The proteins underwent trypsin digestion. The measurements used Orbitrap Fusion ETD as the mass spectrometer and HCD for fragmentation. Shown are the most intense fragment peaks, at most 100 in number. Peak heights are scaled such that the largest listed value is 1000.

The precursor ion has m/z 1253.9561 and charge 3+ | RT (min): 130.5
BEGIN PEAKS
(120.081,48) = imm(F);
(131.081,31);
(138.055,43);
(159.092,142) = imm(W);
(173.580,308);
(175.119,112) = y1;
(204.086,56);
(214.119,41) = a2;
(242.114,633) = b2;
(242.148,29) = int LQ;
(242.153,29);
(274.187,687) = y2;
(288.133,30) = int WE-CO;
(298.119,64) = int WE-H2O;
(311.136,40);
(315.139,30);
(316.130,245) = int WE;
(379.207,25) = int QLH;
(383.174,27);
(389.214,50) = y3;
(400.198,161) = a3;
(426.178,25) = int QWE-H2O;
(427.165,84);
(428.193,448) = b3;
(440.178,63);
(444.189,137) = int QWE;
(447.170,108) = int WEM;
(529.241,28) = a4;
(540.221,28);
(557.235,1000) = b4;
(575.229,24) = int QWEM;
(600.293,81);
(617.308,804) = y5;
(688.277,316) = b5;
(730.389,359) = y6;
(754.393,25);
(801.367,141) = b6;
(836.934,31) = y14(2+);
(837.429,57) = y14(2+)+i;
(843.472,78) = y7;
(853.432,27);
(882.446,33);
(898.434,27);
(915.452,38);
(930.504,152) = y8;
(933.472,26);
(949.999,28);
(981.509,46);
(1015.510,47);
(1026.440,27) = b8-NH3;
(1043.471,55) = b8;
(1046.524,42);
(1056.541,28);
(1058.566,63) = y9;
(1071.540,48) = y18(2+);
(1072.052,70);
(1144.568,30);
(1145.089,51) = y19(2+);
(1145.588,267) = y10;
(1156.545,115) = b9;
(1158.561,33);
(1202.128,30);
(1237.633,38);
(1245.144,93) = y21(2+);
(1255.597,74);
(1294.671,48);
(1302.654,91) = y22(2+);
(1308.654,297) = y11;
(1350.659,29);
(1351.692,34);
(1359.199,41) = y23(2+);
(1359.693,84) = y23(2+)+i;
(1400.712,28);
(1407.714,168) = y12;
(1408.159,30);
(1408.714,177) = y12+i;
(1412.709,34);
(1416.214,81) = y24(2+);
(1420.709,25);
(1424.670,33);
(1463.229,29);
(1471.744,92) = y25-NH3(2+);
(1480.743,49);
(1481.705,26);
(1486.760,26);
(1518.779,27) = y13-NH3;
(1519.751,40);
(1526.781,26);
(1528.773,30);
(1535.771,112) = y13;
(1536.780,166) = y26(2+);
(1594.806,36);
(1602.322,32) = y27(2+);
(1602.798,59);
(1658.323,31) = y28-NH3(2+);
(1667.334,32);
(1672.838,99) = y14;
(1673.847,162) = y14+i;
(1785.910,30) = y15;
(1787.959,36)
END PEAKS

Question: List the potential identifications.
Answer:
1) [+42.0106]-AQWEMLQNLDSLFLDQLHQVYSQSILPMDVR (0.99)

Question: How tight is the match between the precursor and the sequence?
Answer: Expected m/z 1253.9552; deviation +0.7 ppm.